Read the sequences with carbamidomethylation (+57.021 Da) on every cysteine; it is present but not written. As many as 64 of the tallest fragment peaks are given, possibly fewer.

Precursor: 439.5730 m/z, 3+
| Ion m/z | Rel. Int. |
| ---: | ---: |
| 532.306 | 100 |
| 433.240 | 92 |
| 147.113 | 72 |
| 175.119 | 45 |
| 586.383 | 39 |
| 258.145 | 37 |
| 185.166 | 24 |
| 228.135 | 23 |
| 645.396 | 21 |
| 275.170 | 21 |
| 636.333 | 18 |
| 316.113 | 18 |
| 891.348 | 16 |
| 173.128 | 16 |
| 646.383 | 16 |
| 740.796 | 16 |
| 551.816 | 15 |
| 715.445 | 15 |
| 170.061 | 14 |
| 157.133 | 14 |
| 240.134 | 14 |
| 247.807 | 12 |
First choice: VDEAASVLVSAQK
Estimated probability: 99%
Lower-ranked matches: n/a
Elemental formula: C56H97N15O21; Monoisotopic mass: 1315.6983 Da; Precursor error: -0.9 ppm; Explained intensity: 57%; Bond coverage: 6 of 12; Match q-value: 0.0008
Assigned peaks:
147.11,y1
258.15,y2-NH3
275.17,y2
316.11,int DEA
433.24,y4
532.31,y5
551.82,y11²⁺
645.40,y6

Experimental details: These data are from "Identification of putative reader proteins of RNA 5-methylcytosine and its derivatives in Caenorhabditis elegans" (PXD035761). The sample originates from Caenorhabditis elegans. Conditions of this sample: material: whole worm lysate, RNA bait pulldown; time: gravid adult; medium: NGM plates with E. coli HB101. The proteins had been digested by trypsin. Acquisition was done on Q Exactive. The software merged each recognised isotope cluster into one peak at charge 1.